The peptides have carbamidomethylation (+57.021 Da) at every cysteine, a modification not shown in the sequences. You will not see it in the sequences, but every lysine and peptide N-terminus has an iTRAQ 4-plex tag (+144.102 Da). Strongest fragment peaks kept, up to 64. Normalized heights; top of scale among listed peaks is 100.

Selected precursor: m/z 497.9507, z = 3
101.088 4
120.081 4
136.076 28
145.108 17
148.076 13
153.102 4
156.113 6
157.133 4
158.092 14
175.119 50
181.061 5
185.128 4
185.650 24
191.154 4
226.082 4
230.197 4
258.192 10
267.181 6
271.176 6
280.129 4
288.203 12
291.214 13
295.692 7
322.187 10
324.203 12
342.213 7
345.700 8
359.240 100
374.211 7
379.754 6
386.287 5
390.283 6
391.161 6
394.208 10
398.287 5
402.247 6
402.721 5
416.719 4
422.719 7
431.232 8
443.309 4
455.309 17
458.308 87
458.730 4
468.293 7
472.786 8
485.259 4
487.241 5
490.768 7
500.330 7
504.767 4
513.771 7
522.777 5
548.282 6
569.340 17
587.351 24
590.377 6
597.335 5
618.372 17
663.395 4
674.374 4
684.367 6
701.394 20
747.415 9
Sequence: VKIEGEPEFR 0.90
Modified residues: only the fixed ones; Elemental formula: C62[13C]6H110N16[15N]2O19; Explained intensity: 15%; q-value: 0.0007; Source protein: Periostin (POSTN, Q15063); Taxon: Homo sapiens; Precursor neutral mass: 1490.830 Da; Order not shown by the fragments: V1-E4, G5-E6, P7-E8
Peaks accounted for: 175.119 (y1), 322.187 (y2), 548.282 (y4), 379.754 (b4^2), 472.786 (b6^2), 158.092 (y1-NH3), 120.081 (imm. F), 145.108 (intact tag)

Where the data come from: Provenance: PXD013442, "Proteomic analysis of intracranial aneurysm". The sample was prepared from Homo sapiens. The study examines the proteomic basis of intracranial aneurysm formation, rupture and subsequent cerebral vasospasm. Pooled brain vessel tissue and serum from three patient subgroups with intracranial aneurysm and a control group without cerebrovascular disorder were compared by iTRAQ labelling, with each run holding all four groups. Protein cleavage by trypsin. For these measurements the instrument was LTQ Orbitrap and fragmentation was done by HCD.